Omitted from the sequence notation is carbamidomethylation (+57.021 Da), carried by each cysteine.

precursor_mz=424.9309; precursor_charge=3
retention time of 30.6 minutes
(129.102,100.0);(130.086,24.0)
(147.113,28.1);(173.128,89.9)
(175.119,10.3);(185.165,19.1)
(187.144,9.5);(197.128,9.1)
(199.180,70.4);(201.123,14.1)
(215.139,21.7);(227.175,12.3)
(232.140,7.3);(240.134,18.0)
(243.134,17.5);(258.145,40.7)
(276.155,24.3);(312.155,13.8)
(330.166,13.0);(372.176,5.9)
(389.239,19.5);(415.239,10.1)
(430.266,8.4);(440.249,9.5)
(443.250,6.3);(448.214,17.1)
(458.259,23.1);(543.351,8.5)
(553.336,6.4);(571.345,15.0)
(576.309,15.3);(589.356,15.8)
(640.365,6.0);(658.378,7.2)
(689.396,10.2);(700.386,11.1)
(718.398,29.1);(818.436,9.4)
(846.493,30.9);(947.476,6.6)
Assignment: IITVKESIIEK
Confidence in the match: 0.99
Runners-up: nothing close
Modified residues: none | Molecular formula: C58H105N13O18 | Error: +0.6 ppm | Backbone bonds with an ion: 7 of 10
What each peak is: 129.10 [y_1-H2O], 173.13 [internal-TV-CO], 199.18 [a_2], 258.15 [y_2-H2O], 846.49 [y_7], 718.40 [y_6], 147.11 [y_1], 276.16 [y_2], 130.09 [y_1-NH3], 458.26 [internal-TVKE], 215.14 [internal-IT], 389.24 [y_3], 243.13 [internal-IE], 589.36 [y_5], 571.35 [y_5-H2O], 201.12 [internal-TV], 312.16 [internal-ESI-H2O], 330.17 [internal-ESI], 227.18 [b_2], 700.39 [y_6-H2O], 415.24 [y_7-NH3(2+)], 187.14 [internal-IT-CO], 197.13 [internal-IT-H2O], 443.25 [internal-ESII]
Probably co-isolated: VILEELKSEGR (3+, m/z 424.91): 175.12 [y_1], 232.14 [y_2], 448.21 [y_4], 576.31 [y_5], 689.40 [y_6], 818.44 [y_7], 947.48 [y_8]

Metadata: The sample: run type: standard. The method of fragmentation was HCD. Origin: chemical peptide synthesis.